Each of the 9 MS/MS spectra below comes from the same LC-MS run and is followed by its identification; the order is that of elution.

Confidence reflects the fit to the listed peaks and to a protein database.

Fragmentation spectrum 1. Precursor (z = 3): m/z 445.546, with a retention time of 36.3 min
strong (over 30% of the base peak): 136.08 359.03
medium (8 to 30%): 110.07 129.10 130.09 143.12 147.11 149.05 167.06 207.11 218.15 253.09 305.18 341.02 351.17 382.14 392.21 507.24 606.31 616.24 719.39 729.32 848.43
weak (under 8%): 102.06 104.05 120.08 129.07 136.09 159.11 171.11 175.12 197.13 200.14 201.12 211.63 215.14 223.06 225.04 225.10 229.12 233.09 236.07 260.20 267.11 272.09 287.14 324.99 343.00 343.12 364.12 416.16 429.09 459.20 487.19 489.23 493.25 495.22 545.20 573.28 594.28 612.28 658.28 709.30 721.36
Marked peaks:
- 147.11: y1+ +K
- 218.15: y2+ +A
- 305.18: y3+ +S
- 392.21: y4+ +S
- 507.24: y5+ +D
- 606.31: y6+ +V
- 719.39: y7+ +L
- 848.43: y8+ +E
- 493.25: y9++ +H
- 487.19: b4+
- 616.24: b5+ +E
- 729.32: b6+ +L
- 129.10: y1-H2O+
- 130.09: y1-NH3+
- 200.14: y2-H2O+
- 201.12: y2-NH3+
- 489.23: y5-H2O+
- 207.11: a2+
- 459.20: a4+
- 225.10: int(DH-CO)
- 253.09: int(DH)
- 267.11: int(HE)
- 364.12: int(DHE-H2O)
- 382.14: int(DHE)
- 416.16: int(YDH)
- 495.22: int(DHEL)
- 545.20: int(YDHE)
- 102.06: imm E
- 110.07: imm H
- 136.08: imm Y
ID: AYDHELVDSSAK
Match probability: 99%

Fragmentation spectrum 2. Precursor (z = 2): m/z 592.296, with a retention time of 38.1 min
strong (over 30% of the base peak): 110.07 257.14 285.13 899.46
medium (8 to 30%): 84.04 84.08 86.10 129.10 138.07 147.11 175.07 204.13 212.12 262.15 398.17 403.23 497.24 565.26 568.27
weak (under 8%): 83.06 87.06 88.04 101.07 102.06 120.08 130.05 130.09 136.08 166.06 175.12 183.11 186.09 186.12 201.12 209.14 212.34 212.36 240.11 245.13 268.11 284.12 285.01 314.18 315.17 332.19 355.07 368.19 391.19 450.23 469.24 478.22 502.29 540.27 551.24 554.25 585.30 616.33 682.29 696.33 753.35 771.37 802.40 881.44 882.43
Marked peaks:
- 147.11: y1+ +K
- 204.13: y2+ +G
- 332.19: y3+ +Q
- 403.23: y4+ +A
- 502.29: y5+ +V
- 616.33: y6+ +N
- 802.40: y8+ +GE
- 899.46: y9+ +P
- 450.23: y9++
- 285.13: b2+ +HF
- 682.29: b6+
- 391.19: b7++ +V
- 129.10: y1-H2O+
- 130.09: y1-NH3+
- 186.12: y2-H2O+
- 314.18: y3-H2O+
- 315.17: y3-NH3+
- 881.44: y9-H2O+
- 882.43: y9-NH3+
- 257.14: a2+
- 186.09: int(QG)
- 245.13: int(FP)
- 284.12: int(PGE)
- 398.17: int(PGEN)
- 497.24: int(PGENV)
- 568.27: int(PGENVA)
- 84.04: imm E-H2O
- 84.08: imm K-NH3
- 87.06: imm N
- 101.07: imm Q
- 102.06: imm E
- 110.07: imm H
- 120.08: imm F
ID: HFPGENVAQGK
Match probability: 99%

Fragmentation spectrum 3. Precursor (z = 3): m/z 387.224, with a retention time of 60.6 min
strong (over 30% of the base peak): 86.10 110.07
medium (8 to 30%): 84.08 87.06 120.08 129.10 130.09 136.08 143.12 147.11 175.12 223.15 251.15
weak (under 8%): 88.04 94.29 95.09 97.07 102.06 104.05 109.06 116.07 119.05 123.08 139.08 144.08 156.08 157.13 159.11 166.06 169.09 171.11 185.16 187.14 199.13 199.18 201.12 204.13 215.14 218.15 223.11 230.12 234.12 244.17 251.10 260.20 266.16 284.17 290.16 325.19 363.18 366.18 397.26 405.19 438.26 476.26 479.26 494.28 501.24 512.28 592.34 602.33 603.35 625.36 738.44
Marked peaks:
- 147.11: y1+ +K
- 284.17: y2+ +H
- 397.26: y3+ +L
- 199.13: y3++
- 512.28: y4+ +D
- 625.36: y5+ +I
- 738.44: y6+ +I
- 438.26: y7++ +H
- 129.10: y1-H2O+
- 130.09: y1-NH3+
- 266.16: y2-H2O+
- 494.28: y4-H2O+
- 405.19: b4-NH3+
- 87.06: a1+
- 143.12: int(GI-CO)
- 171.11: int(GI)
- 223.15: int(IH-CO)
- 251.15: int(IH)
- 366.18: int(DLH)
- 479.26: int(HIID)
- 84.08: imm K-NH3
- 86.10: imm L/I
- 88.04: imm D
- 110.07: imm H
ID: NGIHIIDLHK
Match probability: 99%

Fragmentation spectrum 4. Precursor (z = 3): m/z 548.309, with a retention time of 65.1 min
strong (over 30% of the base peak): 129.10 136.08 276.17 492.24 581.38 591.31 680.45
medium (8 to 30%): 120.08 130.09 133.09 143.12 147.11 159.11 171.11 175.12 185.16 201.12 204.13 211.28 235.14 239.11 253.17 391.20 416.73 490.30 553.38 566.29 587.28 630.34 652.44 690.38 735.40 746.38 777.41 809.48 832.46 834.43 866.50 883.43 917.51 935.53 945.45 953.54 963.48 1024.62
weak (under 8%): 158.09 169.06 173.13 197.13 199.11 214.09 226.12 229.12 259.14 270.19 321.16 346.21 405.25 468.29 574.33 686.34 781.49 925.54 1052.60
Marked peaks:
- 175.12: y1+ +R
- 276.17: y2+ +T
- 391.20: y3+ +D
- 492.24: y4+ +T
- 591.31: y5+ +V
- 690.38: y6+ +V
- 777.41: y7+ +S
- 834.43: y8+ +G
- 963.48: y9+ +E
- 270.19: b2+ +IR
- 468.29: b4+ +PT
- 581.38: b5+ +L
- 680.45: b6+ +V
- 809.48: b7+ +E
- 405.25: b7++
- 866.50: b8+ +G
- 953.54: b9+ +S
- 1052.60: b10+ +V
- 158.09: y1-NH3+
- 259.14: y2-NH3+
- 945.45: y9-H2O+
- 253.17: b2-NH3+
- 935.53: b9-H2O+
- 553.38: a5+
- 652.44: a6+
- 781.49: a7+
- 925.54: a9+
- 1024.62: a10+
- 171.11: int(PT-CO)
- 173.13: int(VT-CO)
- 199.11: int(PT)
- 201.12: int(VT)
- 229.12: int(VE)
ID: IRPTLVEGSVVTDTR
Match probability: 99%

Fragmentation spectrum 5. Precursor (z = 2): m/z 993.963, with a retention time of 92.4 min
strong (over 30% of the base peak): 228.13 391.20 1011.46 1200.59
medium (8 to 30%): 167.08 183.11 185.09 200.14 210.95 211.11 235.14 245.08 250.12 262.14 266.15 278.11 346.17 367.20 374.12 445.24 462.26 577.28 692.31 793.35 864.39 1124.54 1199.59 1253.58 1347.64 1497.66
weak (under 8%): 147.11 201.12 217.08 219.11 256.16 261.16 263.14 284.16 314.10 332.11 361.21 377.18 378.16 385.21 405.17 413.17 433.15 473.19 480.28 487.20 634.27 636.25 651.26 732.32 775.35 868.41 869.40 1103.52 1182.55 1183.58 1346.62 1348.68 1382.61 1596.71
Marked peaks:
- 147.11: y1+ +K
- 262.14: y2+ +D
- 361.21: y3+ +V
- 462.26: y4+ +T
- 577.28: y5+ +D
- 692.31: y6+ +D
- 793.35: y7+ +T
- 864.39: y8+ +A
- 1011.46: y9+ +F
- 1124.54: y10+ +I
- 1253.58: y11+ +E
- 1382.61: y12+ +E
- 1497.66: y13+ +D
- 1596.71: y14+ +V
- 228.13: b2+ +LN
- 391.20: b3+ +Y
- 775.35: y7-H2O+
- 211.11: b2-NH3+
- 200.14: a2+
- 183.11: int(TV-H2O)
- 201.12: int(TV)
- 217.08: int(TD)
- 219.11: int(FA)
- 235.14: int(YV-CO)
- 245.08: int(DE)
- 250.12: int(NY-CO)
- 261.16: int(IF)
- 263.14: int(YV)
- 278.11: int(NY)
- 314.10: int(TDD-H2O)
- 332.11: int(TDD)
- 374.12: int(DEE)
- 377.18: int(NYV)
- 378.16: int(YVD)
- 433.15: int(TDDT)
- 473.19: int(VDEE)
- 487.20: int(DEEI)
ID: LNYVDEEIFATDDTVDK
Match probability: 99%

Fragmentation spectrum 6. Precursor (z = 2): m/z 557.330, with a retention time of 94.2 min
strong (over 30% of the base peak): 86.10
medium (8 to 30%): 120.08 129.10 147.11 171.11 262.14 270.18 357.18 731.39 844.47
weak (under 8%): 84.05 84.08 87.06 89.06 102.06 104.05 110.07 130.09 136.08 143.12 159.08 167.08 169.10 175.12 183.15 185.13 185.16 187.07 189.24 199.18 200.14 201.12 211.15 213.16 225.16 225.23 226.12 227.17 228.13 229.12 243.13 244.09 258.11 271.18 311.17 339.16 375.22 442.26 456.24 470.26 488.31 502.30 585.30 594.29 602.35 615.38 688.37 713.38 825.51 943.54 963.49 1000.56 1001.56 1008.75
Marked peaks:
- 147.11: y1+ +K
- 262.14: y2+ +D
- 375.22: y3+ +I
- 488.31: y4+ +L
- 602.35: y5+ +N
- 731.39: y6+ +E
- 844.47: y7+ +I
- 943.54: y8+ +V
- 1000.56: y9+ +G
- 171.11: b2+ +IG
- 270.18: b3+ +V
- 129.10: y1-H2O+
- 130.09: y1-NH3+
- 713.38: y6-H2O+
- 143.12: a2+
- 185.16: int(VI-CO)
- 199.18: int(LI-CO)
- 200.14: int(NL-CO)
- 201.12: int(ID-CO)
- 213.16: int(VI)
- 227.17: int(LI)
- 228.13: int(NL)
- 229.12: int(ID)
- 243.13: int(IE)
- 244.09: int(EN)
- 339.16: int(IEN-H2O)
- 357.18: int(IEN)
- 456.24: int(VIEN)
- 470.26: int(IENL)
- 84.05: imm E-H2O
- 84.08: imm K-NH3
- 86.10: imm L/I
- 87.06: imm N
- 102.06: imm E
- 271.18: b3+ isotope
- 1001.56: y9+ isotope
ID: IGVIENLIDK
Match probability: 99%

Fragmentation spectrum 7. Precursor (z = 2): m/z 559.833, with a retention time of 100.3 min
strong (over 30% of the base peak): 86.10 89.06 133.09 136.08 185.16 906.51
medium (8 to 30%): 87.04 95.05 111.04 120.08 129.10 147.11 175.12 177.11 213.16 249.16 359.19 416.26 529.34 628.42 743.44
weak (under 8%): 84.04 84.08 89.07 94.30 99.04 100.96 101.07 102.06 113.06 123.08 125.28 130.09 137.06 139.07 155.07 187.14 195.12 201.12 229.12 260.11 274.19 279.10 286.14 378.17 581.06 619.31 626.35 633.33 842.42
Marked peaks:
- 175.12: y1+ +R
- 416.26: y4+ +GAL
- 529.34: y5+ +L
- 628.42: y6+ +V
- 743.44: y7+ +D
- 906.51: y8+ +Y
- 213.16: b2+ +LV
- 185.16: a2+
- 279.10: int(YD)
- 378.17: int(VYD)
- 86.10: imm L/I
- 136.08: imm Y
ID: LVYDVLGALR
Match probability: 99%

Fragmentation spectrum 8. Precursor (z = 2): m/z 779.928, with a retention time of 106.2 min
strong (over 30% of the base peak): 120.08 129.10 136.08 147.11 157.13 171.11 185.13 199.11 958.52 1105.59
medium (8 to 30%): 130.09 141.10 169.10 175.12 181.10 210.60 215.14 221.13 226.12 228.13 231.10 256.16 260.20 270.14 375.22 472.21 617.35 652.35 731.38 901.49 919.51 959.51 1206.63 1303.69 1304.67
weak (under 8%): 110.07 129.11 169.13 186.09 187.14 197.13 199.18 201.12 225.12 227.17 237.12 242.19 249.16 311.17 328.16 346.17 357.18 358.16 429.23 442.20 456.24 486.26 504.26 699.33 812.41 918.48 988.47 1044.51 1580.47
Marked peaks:
- 147.11: y1+ +K
- 260.20: y2+ +I
- 375.22: y3+ +D
- 504.26: y4+ +E
- 617.35: y5+ +L
- 731.38: y6+ +N
- 901.49: y8+ +GI
- 958.52: y9+ +G
- 1105.59: y10+ +F
- 1206.63: y11+ +T
- 1303.69: y12+ +P
- 652.35: y12++
- 185.13: b2+ +AI
- 256.16: b3+ +A
- 129.10: y1-H2O+
- 130.09: y1-NH3+
- 242.19: y2-H2O+
- 486.26: y4-H2O+
- 157.13: a2+
- 141.10: int(AP-CO)
- 169.10: int(AP)
- 171.11: int(GI)
- 181.10: int(PT-H2O)
- 199.11: int(PT)
- 228.13: int(IN)
- 270.14: int(APT)
- 328.16: int(PTF-H2O)
- 346.17: int(PTF)
- 357.18: int(NLE)
- 358.16: int(LED)
- 472.21: int(NLED)
- 120.08: imm F
- 959.51: y9+ isotope
- 1304.67: y12+ isotope
ID: AIAPTFGGINLEDIK
Match probability: 99%

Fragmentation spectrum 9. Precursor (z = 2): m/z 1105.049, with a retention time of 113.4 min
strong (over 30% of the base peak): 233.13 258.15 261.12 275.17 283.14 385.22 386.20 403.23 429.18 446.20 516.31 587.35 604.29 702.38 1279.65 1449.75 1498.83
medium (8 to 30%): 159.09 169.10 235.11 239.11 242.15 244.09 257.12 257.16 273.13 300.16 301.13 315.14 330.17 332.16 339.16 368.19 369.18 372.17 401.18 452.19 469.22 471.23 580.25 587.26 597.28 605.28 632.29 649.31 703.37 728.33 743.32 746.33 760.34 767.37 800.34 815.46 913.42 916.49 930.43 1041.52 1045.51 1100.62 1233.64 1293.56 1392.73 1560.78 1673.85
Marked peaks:
- 275.17: y2+ +QK
- 403.23: y3+ +Q
- 516.31: y4+ +I
- 587.35: y5+ +A
- 702.38: y6+ +D
- 815.46: y7+ +L
- 916.49: y8+ +T
- 1279.65: y11+ +SFE
- 1392.73: y12+ +L
- 1449.75: y13+ +G
- 261.12: b2+ +YP
- 332.16: b3+ +A
- 446.20: b4+ +N
- 632.29: b5+ +W
- 760.34: b6+ +Q
- 930.43: b8+ +GL
- 1293.56: b11+ +SFE
- 257.16: y2-H2O+
- 258.15: y2-NH3+
- 385.22: y3-H2O+
- 386.20: y3-NH3+
- 1560.78: y14-NH3+
- 429.18: b4-NH3+
- 743.32: b6-NH3+
- 800.34: b7-NH3+
- 913.42: b8-NH3+
- 233.13: a2+
- 604.29: a5+
- 169.10: int(PA)
- 235.11: int(SF)
- 242.15: int(IQ)
- 257.12: int(QQ)
- 273.13: int(NW-CO)
- 283.14: int(PAN)
- 300.16: int(LDA)
- 301.13: int(NW)
- 315.14: int(WQ)
- 330.17: int(TLD)
- 372.17: int(ANW)
- 469.22: int(PANW)
- 597.28: int(PANWQ)
- 159.09: imm W
- 605.28: a5+ isotope
- 703.37: y6+ isotope
ID: YPANWQGLSFETLDAIQQK
Match probability: 99%

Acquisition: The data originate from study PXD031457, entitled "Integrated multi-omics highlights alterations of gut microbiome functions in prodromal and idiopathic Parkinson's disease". Experimental condition: organism: human gut metagenome; material: feces. Enzyme used for proteolysis: trypsin. The measurements were made on Q Exactive HF.